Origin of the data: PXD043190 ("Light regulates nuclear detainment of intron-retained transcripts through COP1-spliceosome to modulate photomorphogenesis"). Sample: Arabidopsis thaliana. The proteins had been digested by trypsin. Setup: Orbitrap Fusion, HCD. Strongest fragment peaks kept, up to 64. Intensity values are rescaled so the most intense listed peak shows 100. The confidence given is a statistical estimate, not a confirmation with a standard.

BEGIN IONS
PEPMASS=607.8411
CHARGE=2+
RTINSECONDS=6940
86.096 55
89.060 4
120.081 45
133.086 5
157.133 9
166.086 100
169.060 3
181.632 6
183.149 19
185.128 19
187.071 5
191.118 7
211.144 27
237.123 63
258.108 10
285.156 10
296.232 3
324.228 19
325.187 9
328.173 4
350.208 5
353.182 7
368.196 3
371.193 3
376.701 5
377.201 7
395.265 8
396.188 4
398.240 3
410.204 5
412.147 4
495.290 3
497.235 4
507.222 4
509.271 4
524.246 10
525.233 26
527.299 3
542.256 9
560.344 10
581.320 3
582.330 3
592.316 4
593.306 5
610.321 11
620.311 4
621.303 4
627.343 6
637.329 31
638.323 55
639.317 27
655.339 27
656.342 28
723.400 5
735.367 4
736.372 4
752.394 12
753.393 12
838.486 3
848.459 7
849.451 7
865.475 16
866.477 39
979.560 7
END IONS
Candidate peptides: {"EGALGNIPIIAF": "99%"}
Modifications: none | Calculated mass: 1213.6707 Da | Precursor error: -2.5 ppm | Explained intensity: 66% | Cleavages seen: 9 of 11 | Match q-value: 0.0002 | Peptide ends: one end was not made by the enzyme | Stretches of unproven order: E1-G2, G5-N6
Fragment ions: 166.086: y1 | 237.123: y2 | 350.208: y3 | 560.344: y5 | 187.071: b2 | 258.108: b3 | 371.193: b4 | 542.256: b6 | 655.339: b7 | 752.394: b8 | 865.475: b9 | 169.060: b2-H2O | 353.182: b4-H2O | 410.204: b5-H2O | 524.246: b6-H2O | 525.233: b6-NH3 | 637.329: b7-H2O | 735.367: b8-NH3 | 627.343: a7 | 157.133: AL-CO internal | 183.149: IP-CO internal | 185.128: AL internal | 211.144: IP internal | 285.156: LGN internal | 324.228: IPI internal | 325.187: NIP internal | 395.265: PIIA internal | 398.240: LGNI internal | 86.096: imm. L/I | 120.081: imm. F